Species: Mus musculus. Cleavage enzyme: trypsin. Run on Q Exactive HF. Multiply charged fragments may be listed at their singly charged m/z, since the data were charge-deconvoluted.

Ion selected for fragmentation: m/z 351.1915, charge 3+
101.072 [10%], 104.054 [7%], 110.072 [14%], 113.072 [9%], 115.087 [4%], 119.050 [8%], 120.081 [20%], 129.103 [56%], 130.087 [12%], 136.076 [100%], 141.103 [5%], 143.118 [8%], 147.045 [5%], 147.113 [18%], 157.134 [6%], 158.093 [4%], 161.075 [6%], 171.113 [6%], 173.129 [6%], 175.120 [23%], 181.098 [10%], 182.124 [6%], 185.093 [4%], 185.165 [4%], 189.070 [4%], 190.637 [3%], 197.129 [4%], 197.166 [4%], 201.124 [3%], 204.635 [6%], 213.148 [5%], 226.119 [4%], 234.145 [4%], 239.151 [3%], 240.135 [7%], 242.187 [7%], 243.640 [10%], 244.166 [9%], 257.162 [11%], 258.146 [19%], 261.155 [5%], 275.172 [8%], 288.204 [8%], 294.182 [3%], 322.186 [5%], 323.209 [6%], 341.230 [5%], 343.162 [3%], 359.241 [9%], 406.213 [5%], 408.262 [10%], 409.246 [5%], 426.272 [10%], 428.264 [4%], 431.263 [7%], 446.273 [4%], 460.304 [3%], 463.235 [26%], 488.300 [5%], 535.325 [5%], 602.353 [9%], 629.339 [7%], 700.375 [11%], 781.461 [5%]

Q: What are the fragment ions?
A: 147.113 y1, 275.172 y2, 406.213 y3, 463.235 y4, 242.187 b2, 426.272 b4, 129.103 y1-H2O, 130.087 y1-NH3, 257.162 y2-H2O, 258.146 y2-NH3, 408.262 b4-H2O, 409.246 b4-NH3, 204.635 b4-H2O++, 101.072 Q immonium, 104.054 M immonium, 136.076 Y immonium

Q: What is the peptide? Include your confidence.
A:
* KLPSYGMQK [99%]

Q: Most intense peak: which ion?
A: m/z 136.076 = Y immonium; the immonium ion of tyrosine.

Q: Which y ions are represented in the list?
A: y1, y2, y3 and y4.

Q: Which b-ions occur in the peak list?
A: b2 and b4.